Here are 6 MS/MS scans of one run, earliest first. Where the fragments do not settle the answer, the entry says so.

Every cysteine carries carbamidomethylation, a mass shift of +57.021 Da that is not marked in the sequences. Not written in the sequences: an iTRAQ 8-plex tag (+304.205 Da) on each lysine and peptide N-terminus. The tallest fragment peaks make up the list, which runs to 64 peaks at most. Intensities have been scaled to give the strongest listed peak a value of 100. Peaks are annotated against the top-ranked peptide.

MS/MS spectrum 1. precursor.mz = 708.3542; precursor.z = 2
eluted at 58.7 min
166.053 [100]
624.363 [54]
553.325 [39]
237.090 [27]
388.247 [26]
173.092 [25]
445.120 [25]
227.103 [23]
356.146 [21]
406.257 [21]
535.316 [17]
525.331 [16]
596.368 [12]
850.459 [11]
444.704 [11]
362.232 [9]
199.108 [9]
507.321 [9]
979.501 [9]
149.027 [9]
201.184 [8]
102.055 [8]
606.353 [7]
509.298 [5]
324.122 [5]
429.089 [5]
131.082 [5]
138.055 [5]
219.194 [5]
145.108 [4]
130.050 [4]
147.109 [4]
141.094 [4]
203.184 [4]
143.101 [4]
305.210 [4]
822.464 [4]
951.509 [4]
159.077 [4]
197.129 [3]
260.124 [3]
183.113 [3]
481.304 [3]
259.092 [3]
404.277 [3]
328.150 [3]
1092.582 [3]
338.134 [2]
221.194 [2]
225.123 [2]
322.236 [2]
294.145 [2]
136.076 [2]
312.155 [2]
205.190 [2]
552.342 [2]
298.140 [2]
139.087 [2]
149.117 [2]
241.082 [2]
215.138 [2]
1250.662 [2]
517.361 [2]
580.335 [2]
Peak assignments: y1 +M(ox) 166.053 | y2 +A 237.090 | y3 +S 324.122 | b1 +T 406.257 | b2 +F 553.325 | b3 +A 624.363 | b5 +PE 850.459 | b6 +E 979.501 | b7 +I 1092.582 | b9 +SA 1250.662 | y2-CH4SO 173.092 | y3-CH4SO 260.124 | b2-H2O 535.316 | b3-H2O 606.353 | a2 525.331 | a3 596.368 | a5 822.464 | a6 951.509 | internal SA-CO 131.082 | internal SA 159.077 | internal PE-CO 199.108 | internal PE 227.103 | internal EE-H2O 241.082 | internal EE 259.092 | internal APE 298.140 | internal PEE-H2O 338.134 | internal PEE 356.146 | E immonium 102.055 | intact tag 305.210
Match: TFAPEEISAM(ox) (prob. 99%)
Modified residues: oxidation on M10

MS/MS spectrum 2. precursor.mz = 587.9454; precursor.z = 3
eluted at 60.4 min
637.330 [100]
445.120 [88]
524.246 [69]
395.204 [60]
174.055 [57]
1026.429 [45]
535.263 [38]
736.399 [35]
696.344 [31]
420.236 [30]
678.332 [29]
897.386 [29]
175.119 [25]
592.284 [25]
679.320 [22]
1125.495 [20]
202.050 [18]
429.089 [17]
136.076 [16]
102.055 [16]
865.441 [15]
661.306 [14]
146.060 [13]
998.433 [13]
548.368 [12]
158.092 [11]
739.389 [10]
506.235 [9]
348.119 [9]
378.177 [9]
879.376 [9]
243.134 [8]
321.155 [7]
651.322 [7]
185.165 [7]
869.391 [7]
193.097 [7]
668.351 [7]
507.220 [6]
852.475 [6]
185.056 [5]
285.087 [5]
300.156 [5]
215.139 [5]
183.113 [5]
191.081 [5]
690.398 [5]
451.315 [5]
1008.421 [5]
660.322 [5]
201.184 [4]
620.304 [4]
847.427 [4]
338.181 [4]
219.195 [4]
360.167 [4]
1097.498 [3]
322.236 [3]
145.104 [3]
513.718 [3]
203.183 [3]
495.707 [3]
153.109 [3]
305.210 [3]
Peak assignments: y1 +R 175.119 | y2 +Y 338.181 | y3 +G 395.204 | y4 +E 524.246 | y5 +I 637.330 | y6 +V 736.399 | y7 +E 865.441 | b1 +D 420.236 | b2 +D 535.263 | b3 +G 592.284 | b4 +S 679.320 | b5 +W(diox) 897.386 | b6 +E 1026.429 | b7 +V 1125.495 | y1-NH3 158.092 | y2-NH3 321.155 | y3-NH3 378.177 | y4-H2O 506.235 | y4-NH3 507.220 | y5-NH3 620.304 | y7-H2O 847.427 | b4-H2O 661.306 | b5-H2O 879.376 | b6-H2O 1008.421 | a4 651.322 | a5 869.391 | a6 998.433 | a7 1097.498 | internal IE-CO 215.139 | internal IE 243.134 | internal IEG 300.156 | internal W(diox)E 348.119 | E immonium 102.055 | Y immonium 136.076 | intact tag 305.210
Match: DDGSW(diox)EVIEGYR (prob. 90%)
Modified residues: dioxidation on W5

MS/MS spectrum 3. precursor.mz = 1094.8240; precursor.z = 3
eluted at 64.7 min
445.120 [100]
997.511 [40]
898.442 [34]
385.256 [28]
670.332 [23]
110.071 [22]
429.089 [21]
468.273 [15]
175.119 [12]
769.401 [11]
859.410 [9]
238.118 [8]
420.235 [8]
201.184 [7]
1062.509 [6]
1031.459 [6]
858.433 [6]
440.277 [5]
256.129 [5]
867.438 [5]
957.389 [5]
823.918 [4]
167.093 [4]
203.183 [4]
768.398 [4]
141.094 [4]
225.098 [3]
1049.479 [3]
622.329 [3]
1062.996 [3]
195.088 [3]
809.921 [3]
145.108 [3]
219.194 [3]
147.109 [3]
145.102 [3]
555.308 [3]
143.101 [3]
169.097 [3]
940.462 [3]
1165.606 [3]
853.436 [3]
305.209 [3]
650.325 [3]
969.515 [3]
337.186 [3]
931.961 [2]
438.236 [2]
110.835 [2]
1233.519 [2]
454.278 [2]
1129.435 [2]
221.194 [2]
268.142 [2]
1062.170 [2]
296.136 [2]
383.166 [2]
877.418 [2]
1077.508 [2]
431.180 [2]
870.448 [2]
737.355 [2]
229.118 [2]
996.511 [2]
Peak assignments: y1 +R 175.119 | y3 +PL 385.256 | y8 957.389 | y10 +GD 1129.435 | b1 +Y 468.273 | b2 +S 555.308 | b3 +D 670.332 | b4 +V 769.401 | b5 +E 898.442 | b6 +V 997.511 | b8 +PA 1165.606 | b13++ 823.918 | b14++ +S 867.438 | b18++ 1077.508 | y4-H3PO4 454.278 | y8-H3PO4 859.410 | y10-H3PO4 1031.459 | y12-H3PO4 1233.519 | b14-H2O++ 858.433 | b15-H2O++ 931.961 | a1 440.277 | a5 870.448 | a6 969.515 | parent-H3PO4+++ 1062.170 | internal GH-CO 167.093 | internal PA 169.097 | internal GH 195.088 | internal HS 225.098 | internal VE 229.118 | internal PAS-H2O 238.118 | internal PAS 256.129 | internal TGH 296.136 | internal TGHS 383.166 | internal TCS(ph) 429.089 | internal SDVE 431.180 | H immonium 110.071 | intact tag 305.209 | parent-H3PO4+++ isotope 1062.509
Match: YSDVEVPASVTGHSFASDGDSGTCS(ph)PLR (prob. 90%) or YSDVEVPASVTGHSFASDGDSGT(ph)CSPLR (prob. 5%)
Localization is not certain.
Modified residues: phosphorylation on S25

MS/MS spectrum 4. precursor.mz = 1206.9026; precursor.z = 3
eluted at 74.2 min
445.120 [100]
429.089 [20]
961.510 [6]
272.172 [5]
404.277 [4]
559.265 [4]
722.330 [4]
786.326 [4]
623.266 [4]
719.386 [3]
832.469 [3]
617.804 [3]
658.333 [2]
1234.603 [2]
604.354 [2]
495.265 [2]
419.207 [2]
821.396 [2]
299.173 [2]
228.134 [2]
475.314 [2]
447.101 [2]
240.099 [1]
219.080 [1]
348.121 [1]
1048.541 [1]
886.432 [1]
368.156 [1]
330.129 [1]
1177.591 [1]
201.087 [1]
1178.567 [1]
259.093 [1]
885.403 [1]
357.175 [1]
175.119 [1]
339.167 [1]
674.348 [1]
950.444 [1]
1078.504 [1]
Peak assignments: y1 +R 175.119 | y2 +P 272.172 | y5 +GMM(diox) 623.266 | y6 +Y 786.326 | y7 +V 885.403 | b1 +V 404.277 | b2 +A 475.314 | b3 +E 604.354 | b4 +D 719.386 | b5 +L 832.469 | b6 +E 961.510 | b7 +S 1048.541 | b8 +E 1177.591 | b9 +G 1234.603
Match: VAEDLESEGLM(ox)AEEVQAVQQQEVYGMM(diox)PR (prob. 45%) or VAEDLESEGLM(ox)AEEVQAVQQQEVYGM(diox)MPR (prob. 40%)
Localization is not certain.

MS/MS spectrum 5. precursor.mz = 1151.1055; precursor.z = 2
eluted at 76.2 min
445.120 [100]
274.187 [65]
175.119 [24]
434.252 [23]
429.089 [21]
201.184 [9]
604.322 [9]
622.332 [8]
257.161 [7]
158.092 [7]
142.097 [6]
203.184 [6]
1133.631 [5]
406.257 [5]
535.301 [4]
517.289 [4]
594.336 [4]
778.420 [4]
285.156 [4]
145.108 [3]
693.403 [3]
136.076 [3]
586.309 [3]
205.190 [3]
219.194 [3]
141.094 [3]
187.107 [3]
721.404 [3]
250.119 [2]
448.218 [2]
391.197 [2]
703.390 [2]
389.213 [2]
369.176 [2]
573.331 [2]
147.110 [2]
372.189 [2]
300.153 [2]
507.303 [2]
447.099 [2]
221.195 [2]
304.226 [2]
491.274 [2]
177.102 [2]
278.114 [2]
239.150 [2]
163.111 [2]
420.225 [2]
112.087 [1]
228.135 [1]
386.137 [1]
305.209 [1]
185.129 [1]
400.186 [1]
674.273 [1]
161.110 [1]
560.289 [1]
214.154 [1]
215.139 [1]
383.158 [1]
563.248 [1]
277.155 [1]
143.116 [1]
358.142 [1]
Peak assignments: y1 +R 175.119 | y2 +V 274.187 | y3 +D 389.213 | y5 +AI 573.331 | y10 1133.631 | b1 +E 434.252 | b2 +T 535.301 | b3 +S 622.332 | b4 +V 721.404 | b5 +G 778.420 | y1-NH3 158.092 | y2-NH3 257.161 | y3-NH3 372.189 | b2-H2O 517.289 | b3-H2O 604.322 | b4-H2O 703.390 | a1 406.257 | a2 507.303 | a3 594.336 | a4 693.403 | internal IA 185.129 | internal SV 187.107 | internal LN 228.135 | internal NY-CO 250.119 | internal YI 277.155 | internal NY 278.114 | internal GLN 285.156 | internal AID 300.153 | internal LNY 391.197 | internal N(deam)GLN 400.186 | internal GLNY 448.218 | R-NH3 immonium 112.087 | Y immonium 136.076 | intact tag 305.209
Match: ETSVGFQN(deam)GLNYIAIDVR (prob. 85%)
Modified residues: deamidation on N8

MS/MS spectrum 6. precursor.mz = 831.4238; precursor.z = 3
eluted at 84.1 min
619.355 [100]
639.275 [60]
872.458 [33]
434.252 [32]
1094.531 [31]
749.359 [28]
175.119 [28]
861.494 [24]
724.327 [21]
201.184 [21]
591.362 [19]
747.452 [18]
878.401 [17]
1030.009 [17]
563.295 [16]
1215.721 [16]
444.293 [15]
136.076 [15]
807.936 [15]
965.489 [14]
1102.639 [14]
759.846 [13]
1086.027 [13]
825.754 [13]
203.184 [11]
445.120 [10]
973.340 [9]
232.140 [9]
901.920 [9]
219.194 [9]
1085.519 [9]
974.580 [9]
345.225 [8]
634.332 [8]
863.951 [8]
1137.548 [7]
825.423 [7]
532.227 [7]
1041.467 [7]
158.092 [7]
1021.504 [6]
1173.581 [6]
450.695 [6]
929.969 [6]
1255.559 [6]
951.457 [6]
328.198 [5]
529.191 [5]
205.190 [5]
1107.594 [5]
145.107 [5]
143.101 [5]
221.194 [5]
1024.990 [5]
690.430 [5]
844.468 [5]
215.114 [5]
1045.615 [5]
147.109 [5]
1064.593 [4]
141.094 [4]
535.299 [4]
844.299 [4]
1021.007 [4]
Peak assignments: nothing assigned
Match: unassigned

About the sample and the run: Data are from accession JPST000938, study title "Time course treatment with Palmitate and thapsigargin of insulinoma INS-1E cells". The sample derives from Rattus rattus. Sample conditions: material: INS-1E insulinoma cells; strain: INS-1E. Protein cleavage by trypsin. Recorded with HCD fragmentation (instrument: LTQ Orbitrap Velos).